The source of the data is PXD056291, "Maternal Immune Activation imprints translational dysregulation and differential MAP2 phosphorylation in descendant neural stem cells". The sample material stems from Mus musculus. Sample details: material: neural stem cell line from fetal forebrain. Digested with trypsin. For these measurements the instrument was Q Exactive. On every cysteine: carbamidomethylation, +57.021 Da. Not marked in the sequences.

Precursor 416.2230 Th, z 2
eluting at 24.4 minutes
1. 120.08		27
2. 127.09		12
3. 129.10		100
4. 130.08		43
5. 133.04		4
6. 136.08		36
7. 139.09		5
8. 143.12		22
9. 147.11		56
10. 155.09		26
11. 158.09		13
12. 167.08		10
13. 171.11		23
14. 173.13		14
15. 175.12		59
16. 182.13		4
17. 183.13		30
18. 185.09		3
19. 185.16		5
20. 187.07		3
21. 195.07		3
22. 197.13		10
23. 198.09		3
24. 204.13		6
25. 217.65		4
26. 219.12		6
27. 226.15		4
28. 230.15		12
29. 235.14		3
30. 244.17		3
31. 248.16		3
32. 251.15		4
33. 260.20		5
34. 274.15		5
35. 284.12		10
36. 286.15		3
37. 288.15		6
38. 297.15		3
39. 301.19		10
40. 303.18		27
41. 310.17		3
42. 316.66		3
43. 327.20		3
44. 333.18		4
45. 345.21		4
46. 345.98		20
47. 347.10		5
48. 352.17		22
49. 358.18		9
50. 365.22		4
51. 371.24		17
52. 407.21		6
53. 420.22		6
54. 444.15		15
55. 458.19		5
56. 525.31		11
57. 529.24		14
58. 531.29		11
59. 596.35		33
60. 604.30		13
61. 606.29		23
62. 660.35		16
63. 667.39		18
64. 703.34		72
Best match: KPGECLK, fairly high, 95%
Mods: only the fixed ones; Chemical formula: C35H62N10O11S; Calculated mass: 830.4320 Da; Intensity explained: 37%; Backbone bonds with an ion: 4 of 6; Observed mass: 830.431 Da; Order taken from the database: G3-C5
Assigned peaks: 129.10 is y1-H2O, 130.08 is y1-NH3, 133.04 is imm C(cam), 147.11 is y1, 226.15 is b2, 260.20 is y2, 284.12 is internal PGE, 347.10 is internal GEC, 352.17 is y6(2+), 444.15 is internal PGEC, 606.29 is y5, 703.34 is y6